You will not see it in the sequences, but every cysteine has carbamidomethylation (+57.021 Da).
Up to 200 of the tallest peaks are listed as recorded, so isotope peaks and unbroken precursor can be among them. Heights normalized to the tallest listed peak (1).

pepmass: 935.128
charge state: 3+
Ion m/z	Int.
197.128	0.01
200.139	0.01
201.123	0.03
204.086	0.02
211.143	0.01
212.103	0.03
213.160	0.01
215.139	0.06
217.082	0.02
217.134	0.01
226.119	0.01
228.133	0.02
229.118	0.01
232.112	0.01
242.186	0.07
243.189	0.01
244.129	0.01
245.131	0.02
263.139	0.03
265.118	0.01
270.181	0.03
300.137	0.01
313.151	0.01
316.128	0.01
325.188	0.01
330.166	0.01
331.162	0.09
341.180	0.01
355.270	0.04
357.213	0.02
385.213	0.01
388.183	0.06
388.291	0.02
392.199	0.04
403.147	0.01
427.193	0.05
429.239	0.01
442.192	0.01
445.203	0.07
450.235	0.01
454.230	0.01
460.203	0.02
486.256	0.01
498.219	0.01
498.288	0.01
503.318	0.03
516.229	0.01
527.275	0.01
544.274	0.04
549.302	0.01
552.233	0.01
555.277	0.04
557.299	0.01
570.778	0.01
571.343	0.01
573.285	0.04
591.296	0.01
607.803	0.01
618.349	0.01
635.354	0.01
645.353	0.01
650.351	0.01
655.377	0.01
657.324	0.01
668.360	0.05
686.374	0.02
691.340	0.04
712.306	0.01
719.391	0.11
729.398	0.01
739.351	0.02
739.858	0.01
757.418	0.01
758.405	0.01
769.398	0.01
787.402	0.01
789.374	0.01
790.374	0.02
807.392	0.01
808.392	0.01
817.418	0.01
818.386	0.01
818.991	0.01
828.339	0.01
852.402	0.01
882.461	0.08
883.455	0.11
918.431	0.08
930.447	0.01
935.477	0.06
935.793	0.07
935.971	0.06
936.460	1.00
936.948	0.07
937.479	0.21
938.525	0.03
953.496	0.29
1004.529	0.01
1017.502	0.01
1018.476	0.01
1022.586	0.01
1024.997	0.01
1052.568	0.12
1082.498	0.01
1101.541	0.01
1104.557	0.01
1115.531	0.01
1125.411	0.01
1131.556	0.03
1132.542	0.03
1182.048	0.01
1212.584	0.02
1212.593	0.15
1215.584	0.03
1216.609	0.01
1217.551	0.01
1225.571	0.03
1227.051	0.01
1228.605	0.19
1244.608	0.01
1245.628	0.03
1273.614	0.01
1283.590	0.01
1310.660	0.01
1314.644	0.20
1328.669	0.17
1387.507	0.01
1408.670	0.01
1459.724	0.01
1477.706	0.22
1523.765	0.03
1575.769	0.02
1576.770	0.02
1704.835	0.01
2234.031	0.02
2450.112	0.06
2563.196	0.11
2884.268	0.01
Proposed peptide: LKLSEADIDDGAVYTCVAYTDDKLK (probable)
Matched intensity: 23% | Bond coverage: 13 of 24 | Source protein: Neuroglian (NEMVEDRAFT_v1g240518, A7RT95) | Residues: 654-678 | Protein's organism: Nematostella vectensis
Fragment matches: 228.133 internal GAV, 242.186 b2, 243.189 b2 M+1, 330.166 internal LSE, 355.270 b3, 357.213 internal DKL, 388.291 y3, 403.147 internal SEAD, 460.203 internal TDDK, 503.318 y4, 570.778 b11-17^2, 571.343 b5, 618.349 y5, 657.324 y11^2, 719.391 y6, 882.461 y7, 953.496 y8, 1052.568 y9, 1212.593 y10, 1228.605 b12, 1310.660 b13-17, 1575.769 y13, 1576.770 y13 M+1

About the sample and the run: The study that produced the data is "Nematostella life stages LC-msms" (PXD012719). Organism(s): Nematostella vectensis. Proteolysis: trypsin. Data were collected on Q Exactive. The software merged each recognised isotope cluster into one peak at charge 1.